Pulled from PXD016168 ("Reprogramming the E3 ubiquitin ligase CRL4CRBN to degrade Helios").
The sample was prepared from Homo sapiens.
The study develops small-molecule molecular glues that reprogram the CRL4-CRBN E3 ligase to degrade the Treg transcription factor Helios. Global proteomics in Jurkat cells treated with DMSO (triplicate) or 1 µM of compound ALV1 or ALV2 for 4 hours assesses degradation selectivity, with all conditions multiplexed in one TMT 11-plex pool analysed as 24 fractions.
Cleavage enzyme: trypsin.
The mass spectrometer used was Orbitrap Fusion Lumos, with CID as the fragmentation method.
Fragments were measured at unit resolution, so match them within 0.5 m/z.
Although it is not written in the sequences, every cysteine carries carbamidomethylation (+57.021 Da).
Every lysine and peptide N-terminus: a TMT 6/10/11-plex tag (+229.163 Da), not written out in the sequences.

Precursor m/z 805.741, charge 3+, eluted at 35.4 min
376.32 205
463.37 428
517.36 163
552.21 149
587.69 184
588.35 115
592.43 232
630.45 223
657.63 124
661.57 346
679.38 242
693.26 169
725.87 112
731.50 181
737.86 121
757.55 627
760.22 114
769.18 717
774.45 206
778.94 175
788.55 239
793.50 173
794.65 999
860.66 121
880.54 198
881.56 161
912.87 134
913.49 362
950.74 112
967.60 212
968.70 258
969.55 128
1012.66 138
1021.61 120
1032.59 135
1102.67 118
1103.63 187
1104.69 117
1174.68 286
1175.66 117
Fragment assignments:
m/z 376.32: y1
m/z 463.37: y2
m/z 592.43: y3
m/z 679.38: y4
m/z 793.50: y5
m/z 880.54: y6
m/z 967.60: y7
m/z 657.63: y10++
m/z 693.26: y11++
m/z 757.55: y12++
m/z 517.36: b3
m/z 630.45: b4
m/z 731.50: b5
m/z 1102.67: b9
m/z 587.69: b10++
Shortlist:
* STVLTNGEAAM[Oxidation]QSSNSESK (0.99)
PTMs: oxidation on M11
Calculated mass: 2414.2001 Da
Bond coverage: 14 of 18
Protein: ATP-dependent RNA helicase DDX18 (DDX18, Q9NVP1)
Protein positions: 90-108
Organism: Homo sapiens